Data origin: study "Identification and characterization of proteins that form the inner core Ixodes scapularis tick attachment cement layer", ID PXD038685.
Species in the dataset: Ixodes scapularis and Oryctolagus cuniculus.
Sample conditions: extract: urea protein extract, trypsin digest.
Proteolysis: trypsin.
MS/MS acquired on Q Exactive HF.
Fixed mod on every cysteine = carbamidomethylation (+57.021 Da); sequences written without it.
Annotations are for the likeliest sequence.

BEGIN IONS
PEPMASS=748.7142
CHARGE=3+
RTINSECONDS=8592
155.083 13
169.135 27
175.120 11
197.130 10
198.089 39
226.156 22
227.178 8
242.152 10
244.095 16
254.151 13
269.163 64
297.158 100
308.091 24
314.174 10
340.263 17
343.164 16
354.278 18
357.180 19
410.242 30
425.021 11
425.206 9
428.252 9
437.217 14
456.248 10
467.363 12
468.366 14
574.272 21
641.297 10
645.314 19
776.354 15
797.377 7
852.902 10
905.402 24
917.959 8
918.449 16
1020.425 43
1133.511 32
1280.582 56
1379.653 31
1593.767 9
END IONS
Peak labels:
175.12: y1 +R
437.22: y3 +FD
574.27: y4 +H
645.31: y5 +A
776.35: y6 +M
905.40: y7 +E
1020.43: y8 +D
1133.51: y9 +L
1280.58: y10 +F
1379.65: y11 +V
797.38: y13^2+ +DV
198.09: b2 +(+43.01)-GP
297.16: b3 +V
410.24: b4 +L
852.90: y14-NH3^2+
269.16: a3
169.14: PV-CO internal
197.13: PV internal
227.18: LI internal
242.15: IQ internal
244.10: QD internal
314.17: DVV internal
343.16: QDV internal
357.18: IQD internal
456.25: IQDV internal
Match: (+43.01)-GPVLIQDVVFLDEMAHFDR
Probability correct: 0.80
Close rivals: none close